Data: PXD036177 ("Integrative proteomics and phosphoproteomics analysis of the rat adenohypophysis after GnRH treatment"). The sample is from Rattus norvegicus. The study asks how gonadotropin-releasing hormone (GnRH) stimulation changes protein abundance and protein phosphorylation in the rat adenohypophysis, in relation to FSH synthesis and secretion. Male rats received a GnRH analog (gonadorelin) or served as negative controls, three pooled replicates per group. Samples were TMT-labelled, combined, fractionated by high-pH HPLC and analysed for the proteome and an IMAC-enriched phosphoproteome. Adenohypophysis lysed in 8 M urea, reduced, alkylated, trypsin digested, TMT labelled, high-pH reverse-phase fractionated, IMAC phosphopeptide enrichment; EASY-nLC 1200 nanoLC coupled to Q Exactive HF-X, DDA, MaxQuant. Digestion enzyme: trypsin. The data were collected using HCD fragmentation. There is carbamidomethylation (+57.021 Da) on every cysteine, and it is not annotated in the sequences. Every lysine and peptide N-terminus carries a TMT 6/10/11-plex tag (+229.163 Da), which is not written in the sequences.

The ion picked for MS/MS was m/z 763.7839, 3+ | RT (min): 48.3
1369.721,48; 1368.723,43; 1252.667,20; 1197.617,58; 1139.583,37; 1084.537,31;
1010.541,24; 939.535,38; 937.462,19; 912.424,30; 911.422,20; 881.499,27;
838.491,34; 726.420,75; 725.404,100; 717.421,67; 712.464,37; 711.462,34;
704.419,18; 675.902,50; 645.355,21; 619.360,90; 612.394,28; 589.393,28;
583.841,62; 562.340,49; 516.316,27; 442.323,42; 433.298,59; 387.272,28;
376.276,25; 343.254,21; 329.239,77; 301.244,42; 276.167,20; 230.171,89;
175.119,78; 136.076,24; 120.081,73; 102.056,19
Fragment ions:
  376.28 y1
  433.30 y2
  562.34 y3
  725.40 y4
  838.49 y5
  939.54 y6
  343.25 b1
  583.84 b8++
  619.36 b9++
  675.90 b10++
  726.42 b11++
  717.42 b11-H2O++
  102.06 imm. E
  136.08 imm. Y
  230.17 tag ion
First choice: LRPEEALQALTIYEGK (confidence 99%)
Precursor error: +6.7 ppm
Bonds covered: 9 of 15